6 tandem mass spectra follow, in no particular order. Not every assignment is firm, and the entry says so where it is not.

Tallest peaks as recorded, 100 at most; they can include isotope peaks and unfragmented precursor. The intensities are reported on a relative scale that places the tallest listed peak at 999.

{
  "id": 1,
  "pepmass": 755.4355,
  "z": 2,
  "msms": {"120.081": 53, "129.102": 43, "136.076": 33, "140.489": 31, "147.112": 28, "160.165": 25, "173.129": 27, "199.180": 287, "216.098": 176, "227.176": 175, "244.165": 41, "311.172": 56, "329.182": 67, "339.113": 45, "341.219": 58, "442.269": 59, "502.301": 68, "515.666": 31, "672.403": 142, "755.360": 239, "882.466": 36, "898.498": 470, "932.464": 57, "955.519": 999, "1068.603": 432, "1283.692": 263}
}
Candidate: ILSQLGPEGLNQLK [0.99]
Share of listed intensity explained: 83%
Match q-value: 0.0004
Neutral mass: 1508.856 Da
Explained peaks: {"955.519": "y9", "898.498": "y8", "1068.603": "y10", "199.180": "a2", "1283.692": "y12", "216.098": "internal-SQ", "227.176": "b2", "672.403": "y6", "502.301": "y4", "329.182": "internal-LSQ", "442.269": "b4", "311.172": "internal-LSQ-H2O", "129.102": "y1-H2O", "147.112": "y1"}

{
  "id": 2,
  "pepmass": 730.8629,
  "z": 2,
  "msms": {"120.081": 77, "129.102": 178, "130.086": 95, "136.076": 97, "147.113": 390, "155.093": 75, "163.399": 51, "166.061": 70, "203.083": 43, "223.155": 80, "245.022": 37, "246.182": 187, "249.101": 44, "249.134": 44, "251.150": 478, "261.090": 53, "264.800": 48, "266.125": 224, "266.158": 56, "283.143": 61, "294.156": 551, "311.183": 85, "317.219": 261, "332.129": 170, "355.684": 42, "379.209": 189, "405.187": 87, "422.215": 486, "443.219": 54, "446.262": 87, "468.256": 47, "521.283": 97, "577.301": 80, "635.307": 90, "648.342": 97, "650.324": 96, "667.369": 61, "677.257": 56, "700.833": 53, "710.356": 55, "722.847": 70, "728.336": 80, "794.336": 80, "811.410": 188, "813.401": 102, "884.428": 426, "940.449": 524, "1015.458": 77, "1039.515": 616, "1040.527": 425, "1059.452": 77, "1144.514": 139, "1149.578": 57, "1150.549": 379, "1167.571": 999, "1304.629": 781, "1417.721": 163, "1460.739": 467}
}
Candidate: [+43.0058]-LHQVEYAMEAVK [0.85]; something unlisted [0.15]
Share of listed intensity explained: 70%
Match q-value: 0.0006
Neutral mass: 1459.711 Da
Explained peaks: {"1167.571": "y10", "1304.629": "y11", "1039.515": "y9", "294.156": "b2", "940.449": "y8", "422.215": "b3", "884.428": "b7", "147.113": "y1", "1150.549": "y10-NH3", "317.219": "y3", "266.125": "internal-HQ", "811.410": "y7", "246.182": "y2", "129.102": "a1", "332.129": "internal-AME", "1144.514": "b9", "813.401": "b6", "648.342": "y6", "136.076": "immonium Y", "521.283": "b4", "650.324": "b5", "130.086": "y1-NH3", "405.187": "b3-NH3", "446.262": "y4", "577.301": "y5", "1015.458": "b8", "1149.578": "y10-H2O", "266.158": "a2", "261.090": "internal-ME"}

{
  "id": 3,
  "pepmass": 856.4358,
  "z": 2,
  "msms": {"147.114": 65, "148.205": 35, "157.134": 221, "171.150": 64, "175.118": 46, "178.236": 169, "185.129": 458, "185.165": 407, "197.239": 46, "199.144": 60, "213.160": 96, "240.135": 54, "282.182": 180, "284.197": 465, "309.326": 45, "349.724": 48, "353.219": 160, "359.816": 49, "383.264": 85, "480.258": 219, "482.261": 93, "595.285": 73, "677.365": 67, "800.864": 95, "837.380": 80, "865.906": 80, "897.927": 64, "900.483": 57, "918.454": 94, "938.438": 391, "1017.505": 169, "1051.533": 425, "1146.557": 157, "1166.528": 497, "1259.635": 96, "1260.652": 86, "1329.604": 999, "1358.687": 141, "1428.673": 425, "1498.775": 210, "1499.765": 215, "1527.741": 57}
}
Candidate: AIVVYDITNQDTFGR [0.99]
Share of listed intensity explained: 67%
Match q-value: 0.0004
Neutral mass: 1710.857 Da
Explained peaks: {"1329.604": "y11", "1166.528": "y10", "284.197": "b3", "185.129": "b2", "1051.533": "y9", "1428.673": "y12", "185.165": "internal-IV-CO", "938.438": "y8", "157.134": "a2", "480.258": "y4", "213.160": "internal-IV", "383.264": "b4", "837.380": "y7", "595.285": "y5", "171.150": "internal-VV-CO", "199.144": "internal-VV", "1527.741": "y13", "175.118": "y1"}

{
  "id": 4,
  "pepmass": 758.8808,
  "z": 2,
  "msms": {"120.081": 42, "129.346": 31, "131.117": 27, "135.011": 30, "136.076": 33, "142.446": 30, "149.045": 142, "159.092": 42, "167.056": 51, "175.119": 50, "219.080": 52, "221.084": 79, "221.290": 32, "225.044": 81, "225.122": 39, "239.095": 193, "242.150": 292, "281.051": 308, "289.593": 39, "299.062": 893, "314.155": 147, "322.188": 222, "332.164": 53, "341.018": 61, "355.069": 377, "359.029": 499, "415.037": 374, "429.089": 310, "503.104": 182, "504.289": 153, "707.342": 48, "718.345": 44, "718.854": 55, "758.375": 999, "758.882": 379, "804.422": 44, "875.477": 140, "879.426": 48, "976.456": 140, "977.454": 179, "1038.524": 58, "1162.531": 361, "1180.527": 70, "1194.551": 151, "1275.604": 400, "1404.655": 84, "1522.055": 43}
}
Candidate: LQIWD[-18.0106]TAGQEAFR [0.85]; LQIWDT[-18.0106]AGQEAFR [0.05]
Share of listed intensity explained: 25%
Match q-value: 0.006
Neutral mass: 1515.747 Da
Explained peaks for the first candidate: {"1275.604": "y11", "758.882": "precursor^2", "1162.531": "y10", "242.150": "b2", "322.188": "y2", "976.456": "y9", "175.119": "y1", "879.426": "y8", "707.342": "y6", "120.081": "immonium F", "159.092": "immonium W", "225.122": "b2-NH3"}

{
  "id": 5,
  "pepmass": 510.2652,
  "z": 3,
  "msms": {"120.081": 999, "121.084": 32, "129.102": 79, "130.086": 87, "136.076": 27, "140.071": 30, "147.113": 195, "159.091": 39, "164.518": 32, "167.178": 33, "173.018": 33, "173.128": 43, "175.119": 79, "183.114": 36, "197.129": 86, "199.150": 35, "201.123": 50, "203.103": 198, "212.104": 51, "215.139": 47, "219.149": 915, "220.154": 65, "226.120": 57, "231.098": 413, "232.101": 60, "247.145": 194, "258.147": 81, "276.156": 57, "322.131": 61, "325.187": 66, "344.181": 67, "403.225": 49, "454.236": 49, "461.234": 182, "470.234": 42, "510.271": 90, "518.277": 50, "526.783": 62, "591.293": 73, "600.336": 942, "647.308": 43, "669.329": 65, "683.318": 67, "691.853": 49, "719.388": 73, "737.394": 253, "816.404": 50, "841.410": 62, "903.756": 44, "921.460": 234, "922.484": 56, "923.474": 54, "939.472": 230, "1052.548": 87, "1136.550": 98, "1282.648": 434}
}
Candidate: FVTEIW[+15.9949]HPNIEK [0.75]; something unlisted [0.25]
Neutral mass: 1527.774 Da
Explained peaks: {"120.081": "immonium F", "600.336": "y5", "219.149": "a2", "1282.648": "y10", "231.098": "internal-TE", "737.394": "y6", "921.460": "y7-H2O", "939.472": "y7", "203.103": "internal-TE-CO", "147.113": "y1", "247.145": "b2", "461.234": "y7-H2O^2", "1052.548": "y8", "130.086": "y1-NH3", "258.147": "y2-H2O", "129.102": "y1-H2O", "591.293": "y9^2", "719.388": "y6-H2O", "344.181": "internal-TEI", "683.318": "b11-NH3^2", "325.187": "internal-PNI", "220.154": "a2 iso1", "526.783": "y8^2", "232.101": "internal-TE iso1", "276.156": "y2", "212.104": "internal-PN", "518.277": "y8-NH3^2", "201.123": "internal-VT", "691.853": "b11^2", "173.128": "internal-VT-CO", "470.234": "y7^2", "159.091": "immonium W", "183.114": "internal-VT-H2O", "121.084": "immonium F iso1"}

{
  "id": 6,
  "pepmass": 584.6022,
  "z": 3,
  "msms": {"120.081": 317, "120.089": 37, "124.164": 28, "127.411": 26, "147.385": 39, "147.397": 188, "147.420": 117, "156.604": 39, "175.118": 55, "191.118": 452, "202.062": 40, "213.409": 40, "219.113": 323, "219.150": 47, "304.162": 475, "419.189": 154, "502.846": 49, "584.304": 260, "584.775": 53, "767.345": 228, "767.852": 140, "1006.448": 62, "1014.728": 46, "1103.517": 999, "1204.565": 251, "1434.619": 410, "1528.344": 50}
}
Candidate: AFVDDTPAEQMKN[+0.9840]ER [0.99]
Share of listed intensity explained: 77%
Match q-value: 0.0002
Neutral mass: 1750.785 Da
Explained peaks: {"1103.517": "y9", "304.162": "y2", "191.118": "a2", "1434.619": "y12", "219.113": "b2", "120.081": "immonium F", "1204.565": "y10", "767.345": "y13^2", "419.189": "y3", "767.852": "y13^2 iso1", "175.118": "y1"}

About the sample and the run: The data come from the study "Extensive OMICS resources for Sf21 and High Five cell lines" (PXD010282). Organisms in this study: Spodoptera frugiperda and Trichoplusia ni. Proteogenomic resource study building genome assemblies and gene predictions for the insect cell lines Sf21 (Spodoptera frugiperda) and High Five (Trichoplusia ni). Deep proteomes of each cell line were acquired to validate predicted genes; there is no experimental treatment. The peptides result from digestion with trypsin. Peaks come from MaxQuant's processed lists, in which most multiply charged fragments are given as 1+.